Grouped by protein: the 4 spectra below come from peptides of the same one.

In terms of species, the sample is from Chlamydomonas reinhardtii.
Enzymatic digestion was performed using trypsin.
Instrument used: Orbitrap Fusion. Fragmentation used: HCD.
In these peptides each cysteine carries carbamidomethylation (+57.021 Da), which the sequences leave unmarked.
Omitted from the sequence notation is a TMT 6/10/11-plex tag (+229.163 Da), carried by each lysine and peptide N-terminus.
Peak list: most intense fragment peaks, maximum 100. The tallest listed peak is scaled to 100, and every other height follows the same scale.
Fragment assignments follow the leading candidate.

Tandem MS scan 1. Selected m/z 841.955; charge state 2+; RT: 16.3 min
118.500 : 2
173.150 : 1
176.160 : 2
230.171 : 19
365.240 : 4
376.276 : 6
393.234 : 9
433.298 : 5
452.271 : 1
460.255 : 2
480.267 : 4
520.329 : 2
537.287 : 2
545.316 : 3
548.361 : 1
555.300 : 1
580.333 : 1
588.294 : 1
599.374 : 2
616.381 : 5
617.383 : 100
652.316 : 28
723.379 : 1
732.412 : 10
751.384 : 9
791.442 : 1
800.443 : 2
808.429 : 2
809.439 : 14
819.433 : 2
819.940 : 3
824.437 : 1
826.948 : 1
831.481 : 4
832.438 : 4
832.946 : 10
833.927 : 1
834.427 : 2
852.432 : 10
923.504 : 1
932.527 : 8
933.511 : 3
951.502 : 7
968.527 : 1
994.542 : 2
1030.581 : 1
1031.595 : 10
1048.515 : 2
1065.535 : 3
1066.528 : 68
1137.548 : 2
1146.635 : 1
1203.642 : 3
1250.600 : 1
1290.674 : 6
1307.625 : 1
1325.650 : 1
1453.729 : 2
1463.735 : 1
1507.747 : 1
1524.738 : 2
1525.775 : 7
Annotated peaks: y4 at 617.38, b8 at 1066.53, b4 at 652.32, cleaved tag at 230.17, y8 at 1031.60, y5 at 732.41, b6 at 852.43, precursor-18^2 at 832.95, b5 at 751.38, b1 at 393.23, y7 at 932.53, b7 at 951.50, y1 at 376.28, y11 at 1290.67, y2 at 433.30, b2 at 480.27, a1 at 365.24, y6 at 831.48, y10 at 1203.64, y3 at 520.33, b6-18 at 834.43, y4-18 at 599.37, b8-18 at 1048.52, b3 at 537.29, b11 at 1307.63, a6 at 824.44, a7 at 923.50, a2 at 452.27
Plausible peptides:
- YSGDVTVDPSGK (99%)

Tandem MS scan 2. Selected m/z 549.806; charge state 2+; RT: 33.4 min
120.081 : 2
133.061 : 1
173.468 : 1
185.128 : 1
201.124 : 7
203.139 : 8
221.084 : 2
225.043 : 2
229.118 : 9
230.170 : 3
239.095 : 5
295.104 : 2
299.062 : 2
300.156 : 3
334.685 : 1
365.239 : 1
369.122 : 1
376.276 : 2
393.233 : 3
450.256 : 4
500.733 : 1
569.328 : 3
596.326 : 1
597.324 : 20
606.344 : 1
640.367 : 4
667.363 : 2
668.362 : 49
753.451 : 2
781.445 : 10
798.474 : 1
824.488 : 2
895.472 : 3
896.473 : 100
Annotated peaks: b6 at 896.47, b4 at 668.36, b3 at 597.32, b5 at 781.45, internal LD at 229.12, y2 at 203.14, internal LD-28 at 201.12, b2 at 450.26, a4 at 640.37, b1 at 393.23, y3-18 at 300.16, a3 at 569.33, cleaved tag at 230.17, a5 at 753.45, immonium F at 120.08, y2-18 at 185.13, a1 at 365.24
Plausible peptides:
- YGFALDLA (98%)

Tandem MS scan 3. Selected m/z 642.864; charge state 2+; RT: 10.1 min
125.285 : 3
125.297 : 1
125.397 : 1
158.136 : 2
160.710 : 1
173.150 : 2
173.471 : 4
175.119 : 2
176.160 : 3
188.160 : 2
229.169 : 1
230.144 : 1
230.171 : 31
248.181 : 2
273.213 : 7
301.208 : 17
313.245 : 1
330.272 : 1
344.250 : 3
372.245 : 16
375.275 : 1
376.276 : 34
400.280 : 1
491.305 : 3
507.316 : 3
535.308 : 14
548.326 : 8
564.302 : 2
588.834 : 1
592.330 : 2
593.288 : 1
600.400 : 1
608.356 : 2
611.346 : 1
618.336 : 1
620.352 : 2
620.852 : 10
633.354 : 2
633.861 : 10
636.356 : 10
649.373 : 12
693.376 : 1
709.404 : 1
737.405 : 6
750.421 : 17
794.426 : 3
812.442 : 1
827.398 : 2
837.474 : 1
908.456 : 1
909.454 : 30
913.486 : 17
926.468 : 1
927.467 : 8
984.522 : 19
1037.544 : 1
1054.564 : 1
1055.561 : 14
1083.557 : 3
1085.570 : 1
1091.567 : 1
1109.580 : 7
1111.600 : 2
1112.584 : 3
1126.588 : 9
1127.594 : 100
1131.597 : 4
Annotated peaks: y1 at 376.28, cleaved tag at 230.17, b7 at 909.45, y7 at 984.52, b1 at 301.21, y5 at 750.42, y6 at 913.49, b2 at 372.25, b3 at 535.31, y4 at 649.37, precursor-18^2 at 633.86, b4 at 636.36, y3 at 548.33, a1 at 273.21, b5 at 737.41, a2 at 344.25, y2 at 491.31, a3 at 507.32, b6 at 794.43
Plausible peptides:
- AAYTTGDK (99%)

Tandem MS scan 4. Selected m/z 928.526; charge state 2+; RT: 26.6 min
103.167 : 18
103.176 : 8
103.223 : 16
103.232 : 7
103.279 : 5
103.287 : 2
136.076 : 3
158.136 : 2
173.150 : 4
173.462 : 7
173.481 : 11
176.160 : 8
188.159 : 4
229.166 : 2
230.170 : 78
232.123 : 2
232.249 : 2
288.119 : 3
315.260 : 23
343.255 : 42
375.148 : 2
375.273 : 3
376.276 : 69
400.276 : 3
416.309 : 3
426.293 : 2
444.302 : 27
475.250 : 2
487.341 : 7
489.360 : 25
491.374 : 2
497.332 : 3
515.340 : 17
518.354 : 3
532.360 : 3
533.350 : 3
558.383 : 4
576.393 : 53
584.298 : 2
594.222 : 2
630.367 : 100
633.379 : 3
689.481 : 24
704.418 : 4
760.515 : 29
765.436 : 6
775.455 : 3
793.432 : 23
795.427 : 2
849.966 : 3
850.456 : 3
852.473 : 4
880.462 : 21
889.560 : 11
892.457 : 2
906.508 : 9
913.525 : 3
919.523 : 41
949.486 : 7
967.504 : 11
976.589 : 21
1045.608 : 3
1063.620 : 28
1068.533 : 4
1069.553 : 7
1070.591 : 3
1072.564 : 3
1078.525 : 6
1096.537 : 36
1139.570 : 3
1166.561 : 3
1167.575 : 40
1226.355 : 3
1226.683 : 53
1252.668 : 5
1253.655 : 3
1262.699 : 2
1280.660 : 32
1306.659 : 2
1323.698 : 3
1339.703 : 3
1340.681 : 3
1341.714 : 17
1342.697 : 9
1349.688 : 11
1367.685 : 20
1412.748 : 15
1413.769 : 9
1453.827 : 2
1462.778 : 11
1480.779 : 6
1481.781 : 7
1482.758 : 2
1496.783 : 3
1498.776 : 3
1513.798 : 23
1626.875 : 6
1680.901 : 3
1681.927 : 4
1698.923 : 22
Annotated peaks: b4 at 630.37, cleaved tag at 230.17, y1 at 376.28, y9 at 1226.68, y3 at 576.39, b1 at 343.26, precursor-18^2 at 919.52, b9 at 1167.58, b8 at 1096.54, b10 at 1280.66, y5 at 760.52, y8 at 1063.62, b2 at 444.30, y2 at 489.36, y4 at 689.48, y12 at 1513.80, a1 at 315.26, b5 at 793.43, y7 at 976.59, b6 at 880.46, b11 at 1367.69, y10 at 1341.71, b3 at 515.34, y11 at 1412.75, b11-18 at 1349.69, y6 at 889.56, b12-18 at 1462.78, a3 at 487.34, b12 iso1 at 1481.78, b7-18 at 949.49, a5 at 765.44, b8-18 at 1078.53, b12 at 1480.78, a10 at 1252.67, y3-18 at 558.38, a6 at 852.47, a2 at 416.31, a11 at 1339.70, immonium Y at 136.08, internal TAD at 288.12, y10-18 at 1323.70, y12-17 at 1496.78, b3-18 at 497.33, y8-18 at 1045.61, b2-18 at 426.29
Plausible peptides:
- LTADYSSEALSIK (99%)

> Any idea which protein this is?
Uncharacterized protein (CHLRE_01g013700v5, A8HPF4).

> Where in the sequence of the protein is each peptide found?
AAYTTGDK (62-69), YSGDVTVDPSGK (71-82), LTADYSSEALSIK (113-125), YGFALDLA (273-280).

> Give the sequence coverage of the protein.
covered=41; length=280 residues; coverage=15%